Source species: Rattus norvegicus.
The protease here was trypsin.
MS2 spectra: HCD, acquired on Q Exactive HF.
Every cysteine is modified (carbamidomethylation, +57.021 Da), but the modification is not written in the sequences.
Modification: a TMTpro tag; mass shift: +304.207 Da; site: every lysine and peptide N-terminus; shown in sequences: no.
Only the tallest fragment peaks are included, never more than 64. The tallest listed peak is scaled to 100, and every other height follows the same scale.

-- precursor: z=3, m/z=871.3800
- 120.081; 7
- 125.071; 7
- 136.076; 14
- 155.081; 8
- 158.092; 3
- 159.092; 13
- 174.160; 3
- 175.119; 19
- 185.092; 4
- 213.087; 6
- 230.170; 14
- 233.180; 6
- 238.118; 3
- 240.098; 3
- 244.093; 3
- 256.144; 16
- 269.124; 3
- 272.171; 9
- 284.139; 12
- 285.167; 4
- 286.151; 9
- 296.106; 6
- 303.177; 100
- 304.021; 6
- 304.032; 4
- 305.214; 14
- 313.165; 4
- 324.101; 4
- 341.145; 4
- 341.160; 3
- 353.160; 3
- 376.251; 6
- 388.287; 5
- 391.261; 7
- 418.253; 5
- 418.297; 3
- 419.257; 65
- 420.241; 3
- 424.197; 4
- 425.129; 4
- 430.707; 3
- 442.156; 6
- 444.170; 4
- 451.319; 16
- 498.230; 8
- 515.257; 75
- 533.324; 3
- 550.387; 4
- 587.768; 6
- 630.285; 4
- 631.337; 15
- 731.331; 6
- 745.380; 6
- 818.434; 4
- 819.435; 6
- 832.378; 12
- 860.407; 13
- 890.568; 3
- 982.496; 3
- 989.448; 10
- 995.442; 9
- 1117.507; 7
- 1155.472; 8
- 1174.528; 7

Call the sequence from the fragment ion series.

Precursor neutral mass is 2611.118 Da (m/z 871.3800, charge state 3+).

For the y series, read from the C-terminus and start from water plus a proton (19.018):
y1 175.119: +156.101 = R
y2 303.177: +128.058 = Q
y4 515.257: +212.080 = tentatively D + P, order unknown
y5 630.285: +115.028 = D
y6 731.331: +101.046 = T
y7 832.378: +101.047 = T
y8 995.442: +163.064 = Y
y9 1155.472: +160.030 = C(+57.02)
Intact peptide (MH+) less the final y ion: 1456.65 = a stretch of undetermined residues

For the b series, read from the N-terminus and start from a proton (1.007):
b1 419.257: +418.250 = N with the terminal +304.21
b3 631.337: +212.080 = tentatively D + P, order unknown
b4 745.380: +114.043 = N
b5 860.407: +115.027 = D
b6 989.448: +129.041 = E
b7 1117.507: +128.059 = Q
b8 1174.528: +57.021 = G

b 1174.528 plus y 1155.472 differs from the neutral mass plus two protons by 283.13 = tentatively P + W, order unknown

Sequence with mass gaps: N(212.080 Da)NDEQG(283.13 Da)CYTTD(212.080 Da)QR.

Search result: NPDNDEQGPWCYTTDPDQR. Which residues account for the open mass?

Gap 212.080 -> PD (212.080)
Gap 283.13 -> PW (283.132)
Gap 212.080 -> PD (212.080)
The peptide's calculated mass is 2611.121 Da.

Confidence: 0.99
Assignments: 136.076 Y immonium, 155.081 internal-GP, 158.092 y1-NH3, 159.092 W immonium, 175.119 y1, 185.092 internal-PD-CO, 213.087 internal-PD, 244.093 internal-DQ, 256.144 internal-PW-CO, 284.139 internal-PW, 285.167 y2-H2O, 286.151 y2-NH3, 296.106 internal-CY-CO, 303.177 y2, 305.214 tag ion, 324.101 internal-CY, 341.145 internal-PDQ, 341.160 internal-GPW, 391.261 a1, 419.257 b1, 442.156 internal-PDND, 444.170 internal-PWC, 515.257 y4, 630.285 y5, 631.337 b3, 731.331 y6, 745.380 b4, 832.378 y7, 860.407 b5, 989.448 b6, 995.442 y8, 1117.507 b7, 1155.472 y9, 1174.528 b8